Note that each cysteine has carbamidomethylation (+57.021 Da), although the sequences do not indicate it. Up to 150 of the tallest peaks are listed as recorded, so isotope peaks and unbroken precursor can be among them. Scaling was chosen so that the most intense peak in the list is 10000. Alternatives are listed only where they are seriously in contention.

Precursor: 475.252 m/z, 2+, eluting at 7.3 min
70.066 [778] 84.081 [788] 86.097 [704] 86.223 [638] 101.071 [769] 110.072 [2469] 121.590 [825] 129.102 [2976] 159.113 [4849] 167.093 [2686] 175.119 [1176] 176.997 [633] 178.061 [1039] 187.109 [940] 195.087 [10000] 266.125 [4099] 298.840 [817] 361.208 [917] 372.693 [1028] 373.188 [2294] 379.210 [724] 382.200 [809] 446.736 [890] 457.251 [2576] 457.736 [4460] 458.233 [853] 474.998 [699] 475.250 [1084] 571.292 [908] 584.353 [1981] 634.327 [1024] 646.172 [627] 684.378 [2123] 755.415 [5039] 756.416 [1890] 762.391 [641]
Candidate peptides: {"GHALNPGQR": "99%"}
Modified residues: none
Molecular formula: C39H64N16O12
Monoisotopic mass: 948.4890 Da
Share of listed intensity explained: 57%
Residues the ladder does not order: P6-Q8
Annotation: 175.12 [y1], 457.25 [y4], 571.29 [y5], 684.38 [y6], 755.42 [y7], 446.74 [y8^2+], 195.09 [b2], 266.13 [b3], 379.21 [b4], 167.09 [a2], 475.25 [precursor^2+], 70.07 [imm. P], 86.10 [imm. L/I], 101.07 [imm. Q], 110.07 [imm. H], 756.42 [y7 13C]

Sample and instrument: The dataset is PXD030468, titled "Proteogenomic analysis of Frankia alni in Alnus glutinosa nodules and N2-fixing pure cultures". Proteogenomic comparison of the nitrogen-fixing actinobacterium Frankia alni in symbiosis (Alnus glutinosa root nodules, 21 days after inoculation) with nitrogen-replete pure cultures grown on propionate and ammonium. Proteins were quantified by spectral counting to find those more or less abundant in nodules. Sample details: organism: Frankia alni; strain: ACN14a. Peptides were produced with trypsin as the protease. MS instrument: Q Exactive HF.